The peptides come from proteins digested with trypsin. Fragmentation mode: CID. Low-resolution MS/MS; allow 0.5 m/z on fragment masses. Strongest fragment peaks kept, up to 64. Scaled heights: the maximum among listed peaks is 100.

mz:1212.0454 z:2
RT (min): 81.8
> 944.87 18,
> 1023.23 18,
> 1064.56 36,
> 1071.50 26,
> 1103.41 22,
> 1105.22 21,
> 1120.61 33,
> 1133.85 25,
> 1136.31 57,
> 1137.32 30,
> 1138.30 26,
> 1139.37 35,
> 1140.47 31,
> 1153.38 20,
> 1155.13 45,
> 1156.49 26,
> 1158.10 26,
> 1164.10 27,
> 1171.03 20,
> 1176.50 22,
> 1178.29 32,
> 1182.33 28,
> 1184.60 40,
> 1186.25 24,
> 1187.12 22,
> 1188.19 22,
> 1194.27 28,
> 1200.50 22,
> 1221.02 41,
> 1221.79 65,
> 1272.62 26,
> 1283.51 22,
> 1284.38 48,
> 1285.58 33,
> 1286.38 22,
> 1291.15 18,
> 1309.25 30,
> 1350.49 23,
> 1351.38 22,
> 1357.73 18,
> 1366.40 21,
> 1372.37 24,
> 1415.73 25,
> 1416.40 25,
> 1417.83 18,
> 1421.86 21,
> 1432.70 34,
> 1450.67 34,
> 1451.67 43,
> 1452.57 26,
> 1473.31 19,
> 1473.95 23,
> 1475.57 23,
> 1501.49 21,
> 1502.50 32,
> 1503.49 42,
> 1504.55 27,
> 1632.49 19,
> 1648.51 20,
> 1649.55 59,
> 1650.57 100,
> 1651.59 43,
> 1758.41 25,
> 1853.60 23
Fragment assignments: 1284.38 [y10], 1415.73 [y11 +M], 1502.50 [y12 +S], 1649.55 [y13 +F], 1758.41 [b17], 1632.49 [y13-NH3], 1853.60 [b18-H2O], 1285.58 [y10 M+1]
Candidate sequences:
1. AGAEGSSNVFSMFDQTQ[Deamidated]IQEFK via the M+1 peak (confidence 40%)
2. another sequence or form (confidence 60%)
Precursor neutral mass: 2422.076 Da (M+1 peak)